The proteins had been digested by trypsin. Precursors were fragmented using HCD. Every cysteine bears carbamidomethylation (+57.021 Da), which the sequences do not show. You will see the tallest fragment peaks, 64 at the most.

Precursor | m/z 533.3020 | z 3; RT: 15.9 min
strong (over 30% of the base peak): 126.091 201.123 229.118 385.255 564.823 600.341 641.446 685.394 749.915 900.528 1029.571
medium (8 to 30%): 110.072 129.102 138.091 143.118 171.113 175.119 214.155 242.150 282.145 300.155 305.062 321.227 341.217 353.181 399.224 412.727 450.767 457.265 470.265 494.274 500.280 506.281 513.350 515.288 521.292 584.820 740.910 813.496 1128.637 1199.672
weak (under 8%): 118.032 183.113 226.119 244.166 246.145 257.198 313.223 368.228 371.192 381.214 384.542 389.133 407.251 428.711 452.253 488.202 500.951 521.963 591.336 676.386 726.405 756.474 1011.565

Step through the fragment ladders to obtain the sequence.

Precursor: m/z 533.3020; charge: 3+; neutral mass: 1596.884 Da.

y series | from C-terminus | start H2O + H+ (19.018):
y1 175.119: +156.101 = R
y3 385.255: +210.136 = a mass that would fit L/I + P
y4 513.350: +128.095 = K
y5 641.446: +128.096 = K
y6 756.474: +115.028 = D
y7 813.496: +57.022 = G
y8 900.528: +87.032 = S
y9 1029.571: +129.043 = E
y10 1128.637: +99.066 = V
y11 1199.672: +71.035 = A
Last y -> MH+ (whole peptide): 398.22 = an unread stretch

b fragments, read from the N-terminus, starting with one proton (1.007):
b2 229.118: +228.111 = a mass that would fit D + L/I, or E + V, or M + P
b? 399.224: +170.106 = a mass that would fit A + V, or G + L/I
b? 470.265: +71.041 = A

So far the sequence reads [228.111 Da][170.106 Da]AVESGDKK[210.136 Da]R, with masses in place of the unread parts.

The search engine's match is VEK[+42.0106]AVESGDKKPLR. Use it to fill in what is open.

228.111 Da is VE, whose residues add up to 228.111.
170.106 Da is K[+42.0106], whose residues add up to 170.106.
210.136 Da is PL, whose residues add up to 210.137.
Its calculated mass is 1596.884 Da, and the precursor gives 1596.884.

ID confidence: fairly high, 90%
Interpreted peaks:
  175.119 y1+ +R
  385.255 y3+ +PL
  513.350 y4+ +K
  641.446 y5+ +K
  321.227 y5++
  756.474 y6+ +D
  813.496 y7+ +G
  407.251 y7++
  900.528 y8+ +S
  450.767 y8++
  1029.571 y9+ +E
  515.288 y9++
  1128.637 y10+ +V
  564.823 y10++
  1199.672 y11+ +A
  600.341 y11++
  685.394 y12++ +K[+42.0106]
  457.265 y12+++
  749.915 y13++ +E
  500.280 y13+++
  229.118 b2+ +VE
  399.224 b3+ +K[+42.0106]
  470.265 b4+ +A
  368.228 y3-NH3+
  1011.565 y9-H2O+
  506.281 y9-H2O++
  591.336 y11-H2O++
  676.386 y12-H2O++
  740.910 y13-H2O++
  381.214 b3-H2O+
  452.253 b4-H2O+
  201.123 a2+
  171.113 internal-AV
  214.155 internal-K[+42.0106]A-CO
  242.150 internal-K[+42.0106]A
  257.198 internal-KK
  282.145 internal-EK[+42.0106]-H2O
  300.155 internal-EK[+42.0106]
  341.217 internal-K[+42.0106]AV
  353.181 internal-EK[+42.0106]A-H2O
  371.192 internal-EK[+42.0106]A
  389.133 internal-ESGD
  126.091 Imm-K(ac)-NH3
  143.118 Imm-K(ac)